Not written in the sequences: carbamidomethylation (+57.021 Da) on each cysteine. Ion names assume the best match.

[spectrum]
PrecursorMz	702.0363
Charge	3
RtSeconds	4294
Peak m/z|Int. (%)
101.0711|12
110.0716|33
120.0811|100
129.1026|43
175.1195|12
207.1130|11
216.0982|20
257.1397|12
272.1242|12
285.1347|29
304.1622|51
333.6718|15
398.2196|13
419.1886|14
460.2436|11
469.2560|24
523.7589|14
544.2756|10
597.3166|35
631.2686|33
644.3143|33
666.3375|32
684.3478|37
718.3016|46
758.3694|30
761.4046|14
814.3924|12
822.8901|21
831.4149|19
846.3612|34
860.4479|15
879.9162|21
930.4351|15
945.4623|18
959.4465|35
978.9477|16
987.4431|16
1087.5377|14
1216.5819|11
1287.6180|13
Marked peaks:
  460.24 y4
  761.40 y7 +TVT
  860.45 y15++
  272.12 b3 +VGD
  129.10 a2
Suggested sequence: VGDIMTEENKLITVTPDTK, tentative
Further peaks fit a co-eluting peptide: HFLAQSFNTNEDIAEKLQSPDDER (4+, m/z 701.83): y1 175.12, b2 285.13, y2 304.16, b3 398.22, y3 419.19, b4 469.26, b5 597.32, y5 631.27, b6 684.35, y6 718.30, b7 831.41, y7 846.36, b8 945.46, y8 959.45, y9 1087.54, y10 1216.58, y11 1287.62

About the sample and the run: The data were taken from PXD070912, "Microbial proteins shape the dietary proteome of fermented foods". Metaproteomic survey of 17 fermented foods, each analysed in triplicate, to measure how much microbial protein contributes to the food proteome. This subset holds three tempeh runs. Sample conditions: material: tempeh; extract: SDS lysate, S-Trap tryptic peptides. Proteins were cut into peptides with trypsin. Instrument = Orbitrap Exploris 480; fragmentation = HCD.